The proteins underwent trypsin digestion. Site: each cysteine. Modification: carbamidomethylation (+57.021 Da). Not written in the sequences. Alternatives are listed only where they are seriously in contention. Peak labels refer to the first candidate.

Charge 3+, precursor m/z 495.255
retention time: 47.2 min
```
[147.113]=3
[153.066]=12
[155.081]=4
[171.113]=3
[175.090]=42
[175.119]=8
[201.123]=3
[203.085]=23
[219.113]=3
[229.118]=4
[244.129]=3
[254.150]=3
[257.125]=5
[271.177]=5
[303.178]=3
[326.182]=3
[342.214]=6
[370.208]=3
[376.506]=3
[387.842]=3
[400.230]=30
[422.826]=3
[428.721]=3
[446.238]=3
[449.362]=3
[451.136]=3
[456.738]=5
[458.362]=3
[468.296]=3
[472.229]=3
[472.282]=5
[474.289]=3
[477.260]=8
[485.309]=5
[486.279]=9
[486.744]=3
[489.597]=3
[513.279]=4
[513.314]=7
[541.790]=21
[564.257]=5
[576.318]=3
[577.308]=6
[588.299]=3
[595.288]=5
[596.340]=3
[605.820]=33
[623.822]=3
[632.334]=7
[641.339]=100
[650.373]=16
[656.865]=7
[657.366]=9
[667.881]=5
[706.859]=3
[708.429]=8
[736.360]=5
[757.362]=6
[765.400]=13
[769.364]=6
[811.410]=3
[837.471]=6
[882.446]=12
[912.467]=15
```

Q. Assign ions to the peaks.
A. 175.119 = y1 +R; 303.178 = y2 +Q; 400.230 = y3 +P; 513.314 = y4 +L; 650.373 = y5 +H; 765.400 = y6 +D; 912.467 = y7 +F; 456.738 = y7^2; 513.279 = y8^2 +L; 541.790 = y9^2 +G; 577.308 = y10^2 +A; 605.820 = y11^2 +G; 641.339 = y12^2 +A; 706.859 = y13^2 +M; 203.085 = b2 +AM; 632.334 = y12-H2O^2; 175.090 = a2; 171.113 = GL internal; 257.125 = AGAG internal

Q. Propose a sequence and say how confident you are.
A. AMAGAGLFDHLPQR
Conf.: 99%